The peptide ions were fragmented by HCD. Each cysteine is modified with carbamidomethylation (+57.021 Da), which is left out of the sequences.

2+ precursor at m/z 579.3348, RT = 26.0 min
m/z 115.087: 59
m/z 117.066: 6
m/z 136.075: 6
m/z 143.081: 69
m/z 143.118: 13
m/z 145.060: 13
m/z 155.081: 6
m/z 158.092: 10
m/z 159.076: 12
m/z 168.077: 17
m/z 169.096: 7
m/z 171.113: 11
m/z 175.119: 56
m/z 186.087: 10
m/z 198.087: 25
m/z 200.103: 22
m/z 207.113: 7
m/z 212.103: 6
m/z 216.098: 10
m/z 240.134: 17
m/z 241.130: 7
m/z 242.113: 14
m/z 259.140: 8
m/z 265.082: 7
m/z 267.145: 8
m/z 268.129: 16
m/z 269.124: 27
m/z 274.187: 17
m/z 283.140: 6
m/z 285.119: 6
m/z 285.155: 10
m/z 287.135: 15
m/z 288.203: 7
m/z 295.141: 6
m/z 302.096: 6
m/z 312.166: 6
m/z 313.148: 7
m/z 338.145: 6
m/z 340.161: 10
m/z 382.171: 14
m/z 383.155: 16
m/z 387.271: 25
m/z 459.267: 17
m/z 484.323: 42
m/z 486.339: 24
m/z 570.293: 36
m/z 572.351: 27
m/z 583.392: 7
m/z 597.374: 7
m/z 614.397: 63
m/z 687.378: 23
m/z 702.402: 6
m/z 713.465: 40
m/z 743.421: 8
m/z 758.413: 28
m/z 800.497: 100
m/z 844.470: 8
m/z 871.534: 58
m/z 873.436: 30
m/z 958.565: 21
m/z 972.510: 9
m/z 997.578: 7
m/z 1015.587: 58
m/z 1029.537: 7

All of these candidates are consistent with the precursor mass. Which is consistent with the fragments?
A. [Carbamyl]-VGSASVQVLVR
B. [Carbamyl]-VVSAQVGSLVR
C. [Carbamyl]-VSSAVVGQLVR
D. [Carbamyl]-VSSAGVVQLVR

Which one? A, [Carbamyl]-VGSASVQVLVR. Counting the matched b and y ions gives 13 for A, 5 for B, 6 for C and 7 for D.

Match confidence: 99%
Assignments:
y7+ 800.497
b1+ 143.081
y5+ 614.397
a1+ 115.087
y10+ 1015.587
y8+ 871.534
y1+ 175.119
y6+ 713.465
b3-H2O+ 269.124
int(GSA-H2O) 198.087
y3+ 387.271
y4+ 486.339
b2+ 200.103
y9+ 958.565
y2+ 274.187
b3+ 287.135
int(GS) 145.060
int(SA) 159.076
y1-NH3+ 158.092
int(GSA) 216.098
b4-H2O+ 340.161
a3+ 259.140
y10-H2O+ 997.578
y5-NH3+ 597.374
int(GS-CO) 117.066